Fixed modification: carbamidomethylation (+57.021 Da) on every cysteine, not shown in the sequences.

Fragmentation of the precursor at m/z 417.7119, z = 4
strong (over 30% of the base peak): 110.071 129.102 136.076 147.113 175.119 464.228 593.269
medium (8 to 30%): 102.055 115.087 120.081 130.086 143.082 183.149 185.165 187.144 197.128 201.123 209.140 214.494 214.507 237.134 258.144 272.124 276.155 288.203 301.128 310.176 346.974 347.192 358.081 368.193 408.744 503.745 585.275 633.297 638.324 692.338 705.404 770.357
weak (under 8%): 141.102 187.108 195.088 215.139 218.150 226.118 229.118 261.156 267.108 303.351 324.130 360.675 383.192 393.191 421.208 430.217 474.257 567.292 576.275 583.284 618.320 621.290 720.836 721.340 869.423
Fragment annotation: 147.113 [y_1 +K]; 310.176 [y_2 +Y]; 576.275 [y_4 +HE]; 633.297 [y_5 +G]; 770.357 [y_6 +H]; 869.423 [y_7 +V]; 503.745 [y_8²⁺ +H]; 585.275 [y_9²⁺ +Y]; 720.836 [y_12²⁺ +GDV]; 129.102 [y_1-H2O]; 130.086 [y_1-NH3]; 421.208 [y_3-H2O]; 383.192 [b_4-NH3]; 272.124 [internal-VGD]; 324.130 [internal-GHE]; 102.055 [immonium E]; 110.071 [immonium H]; 136.076 [immonium Y]; 721.340 [y_12²⁺ iso1]
Likeliest peptide: KVGDVYHVHGHEYK, 0.99
Modifications: none
Chemical formula: C76H110N22O21
Calculated monoisotopic mass: 1666.8216 Da
Error: -1.9 ppm
Intensity explained: 44%
Bond coverage: 9 of 13
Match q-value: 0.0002
Precursor neutral mass: 1666.818 Da
Order taken from the database: K1-V2, G3-V5, H11-E12

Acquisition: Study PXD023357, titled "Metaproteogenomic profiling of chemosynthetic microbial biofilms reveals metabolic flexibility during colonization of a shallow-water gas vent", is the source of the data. Experimental condition: organism: microbial mat metagenome (Epsilon- and Gammaproteobacteria); material: filamentous microbial biofilm; setting: shallow-water marine gas vent, about 3 m depth; extract: total protein, Laemmli buffer and urea, in-gel trypsin digest; method: label-free nanoLC-MS/MS, C18, Q Exactive HF, data-dependent acquisition. Proteins were proteolysed with trypsin.